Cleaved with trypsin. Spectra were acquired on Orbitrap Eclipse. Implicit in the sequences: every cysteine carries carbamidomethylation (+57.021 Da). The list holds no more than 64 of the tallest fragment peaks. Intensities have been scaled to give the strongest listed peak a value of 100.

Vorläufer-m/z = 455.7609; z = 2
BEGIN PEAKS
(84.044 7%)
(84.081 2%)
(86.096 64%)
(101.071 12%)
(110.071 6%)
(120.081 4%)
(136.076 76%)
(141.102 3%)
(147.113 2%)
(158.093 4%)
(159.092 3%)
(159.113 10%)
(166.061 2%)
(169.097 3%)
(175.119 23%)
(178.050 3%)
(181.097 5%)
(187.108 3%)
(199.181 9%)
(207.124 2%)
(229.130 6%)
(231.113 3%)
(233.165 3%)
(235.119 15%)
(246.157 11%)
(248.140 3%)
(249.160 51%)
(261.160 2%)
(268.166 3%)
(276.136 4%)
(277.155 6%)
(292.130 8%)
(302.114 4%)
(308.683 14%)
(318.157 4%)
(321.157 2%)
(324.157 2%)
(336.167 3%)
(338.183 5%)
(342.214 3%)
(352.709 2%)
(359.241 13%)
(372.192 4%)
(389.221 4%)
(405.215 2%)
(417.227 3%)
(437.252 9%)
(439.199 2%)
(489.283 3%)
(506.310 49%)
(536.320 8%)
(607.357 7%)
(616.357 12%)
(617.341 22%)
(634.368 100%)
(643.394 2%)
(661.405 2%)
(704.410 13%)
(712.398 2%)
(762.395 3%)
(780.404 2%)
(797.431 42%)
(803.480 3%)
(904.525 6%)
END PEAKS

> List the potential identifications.
#1 LYQFLAR: very strong

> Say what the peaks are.
84.044 -> imm. Q-NH3 | 86.096 -> imm. L/I | 101.071 -> imm. Q | 120.081 -> imm. F | 136.076 -> imm. Y | 158.093 -> y1-NH3 | 175.119 -> y1 | 229.130 -> y2-NH3 | 233.165 -> int FL-CO | 246.157 -> y2 | 248.140 -> int QF-CO | 249.160 -> a2 | 261.160 -> int FL | 276.136 -> int QF | 277.155 -> b2 | 292.130 -> int YQ | 342.214 -> y3-NH3 | 359.241 -> y3 | 389.221 -> int QFL | 405.215 -> b3 | 439.199 -> int YQF | 489.283 -> y4-NH3 | 506.310 -> y4 | 617.341 -> y5-NH3 | 634.368 -> y5 | 780.404 -> y6-NH3 | 797.431 -> y6
Probable co-eluting peptide: LLPHTVPAVVYR/3 at m/z 455.61, with 338.183 -> y2 | 437.252 -> y3 | 536.320 -> y4 | 607.357 -> y5 | 661.405 -> b6 | 704.410 -> y6 | 803.480 -> y7 | 904.525 -> y8